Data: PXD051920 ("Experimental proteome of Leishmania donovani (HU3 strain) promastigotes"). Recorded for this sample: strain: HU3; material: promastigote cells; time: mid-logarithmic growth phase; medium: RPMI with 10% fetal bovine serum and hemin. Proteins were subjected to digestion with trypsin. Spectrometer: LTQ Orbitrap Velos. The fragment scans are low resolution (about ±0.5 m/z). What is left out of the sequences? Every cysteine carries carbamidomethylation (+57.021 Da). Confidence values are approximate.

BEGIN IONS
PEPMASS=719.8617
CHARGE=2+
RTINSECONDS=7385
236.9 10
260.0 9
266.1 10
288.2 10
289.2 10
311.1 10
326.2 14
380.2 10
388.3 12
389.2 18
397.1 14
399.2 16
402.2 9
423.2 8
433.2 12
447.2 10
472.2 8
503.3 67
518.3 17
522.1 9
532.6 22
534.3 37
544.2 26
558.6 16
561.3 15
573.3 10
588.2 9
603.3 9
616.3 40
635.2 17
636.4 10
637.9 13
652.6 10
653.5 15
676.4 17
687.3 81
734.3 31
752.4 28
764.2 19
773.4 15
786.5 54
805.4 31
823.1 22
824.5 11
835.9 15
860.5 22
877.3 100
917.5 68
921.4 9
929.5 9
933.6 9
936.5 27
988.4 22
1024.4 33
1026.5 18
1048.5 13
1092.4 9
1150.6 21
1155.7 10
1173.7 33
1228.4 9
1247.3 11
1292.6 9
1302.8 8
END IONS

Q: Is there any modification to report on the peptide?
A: None to report.

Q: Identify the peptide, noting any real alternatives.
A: TYDAAMVALDVNR [99%]

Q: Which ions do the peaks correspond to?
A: y2 = 289.2, b3 = 380.2, y3 = 388.3, a4 = 423.2, b4-H2O = 433.2, y4 = 503.3, y5 = 616.3, b6-H2O = 635.2, y6 = 687.3, b7-H2O = 734.3, b7 = 752.4, y7 = 786.5, b8-H2O = 805.4, y8 = 917.5, b9 = 936.5, y9 = 988.4, b11 = 1150.6

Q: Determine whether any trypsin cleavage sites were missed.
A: No, none.

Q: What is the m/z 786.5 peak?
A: The ion y7 gives the peak at m/z 786.5; it corresponds to the last 7 residues (VALDVNR), charge 1+.

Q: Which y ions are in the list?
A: y2, y3, y4, y5, y6, y7, y8 and y9.

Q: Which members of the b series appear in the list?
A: b3, b7, b9 and b11.